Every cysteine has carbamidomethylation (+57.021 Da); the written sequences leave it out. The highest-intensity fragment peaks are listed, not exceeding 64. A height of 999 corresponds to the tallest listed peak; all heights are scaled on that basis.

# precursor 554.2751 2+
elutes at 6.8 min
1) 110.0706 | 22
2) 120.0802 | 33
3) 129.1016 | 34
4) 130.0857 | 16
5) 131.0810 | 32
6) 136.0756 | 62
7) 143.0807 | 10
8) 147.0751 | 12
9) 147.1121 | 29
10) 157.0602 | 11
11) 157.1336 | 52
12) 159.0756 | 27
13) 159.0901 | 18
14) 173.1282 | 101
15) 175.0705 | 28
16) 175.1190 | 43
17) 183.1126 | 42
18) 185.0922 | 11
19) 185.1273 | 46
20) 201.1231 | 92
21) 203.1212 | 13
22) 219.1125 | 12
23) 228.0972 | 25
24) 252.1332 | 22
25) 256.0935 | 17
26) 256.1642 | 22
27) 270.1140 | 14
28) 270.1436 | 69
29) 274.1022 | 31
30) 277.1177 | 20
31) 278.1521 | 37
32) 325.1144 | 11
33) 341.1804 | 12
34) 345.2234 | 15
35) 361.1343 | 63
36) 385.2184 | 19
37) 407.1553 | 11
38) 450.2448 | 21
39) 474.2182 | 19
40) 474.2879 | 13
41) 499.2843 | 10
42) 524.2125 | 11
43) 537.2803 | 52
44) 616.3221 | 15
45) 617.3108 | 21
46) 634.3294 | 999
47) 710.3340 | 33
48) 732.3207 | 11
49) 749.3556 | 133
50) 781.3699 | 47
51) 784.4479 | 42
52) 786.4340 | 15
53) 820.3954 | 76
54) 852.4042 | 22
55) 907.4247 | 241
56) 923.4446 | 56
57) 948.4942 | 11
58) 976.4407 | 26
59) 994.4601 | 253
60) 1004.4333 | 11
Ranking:
1) ISSADPSGAFR 99%
Explained intensity: 75%; Backbone bonds with an ion: 8 of 10
Fragment ions:
y6: 634.3294
y10: 994.4601
y9: 907.4247
y7: 749.3556
a2: 173.1282
b2: 201.1231
y8: 820.3954
b3-H2O: 270.1436
internal SSAD: 361.1343
y5: 537.2803
y1: 175.1190
b2-H2O: 183.1126
Imm-F: 120.0802
internal SA-CO: 131.0810
internal SAD: 274.1022
internal SS: 175.0705
internal SA: 159.0756
y10-H2O: 976.4407
y4: 450.2448
b5: 474.2182
internal SAD-H2O: 256.0935
y6-H2O: 616.3221
internal SS-CO: 147.0751
internal AF: 219.1125
b4-H2O: 341.1804
internal SS-H2O: 157.0602
internal PS: 185.0922

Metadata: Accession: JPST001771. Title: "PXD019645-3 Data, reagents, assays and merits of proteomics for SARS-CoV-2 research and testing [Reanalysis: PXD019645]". Sample conditions: material: cells. The sample was digested using trypsin. The instrument was Orbitrap Fusion Lumos.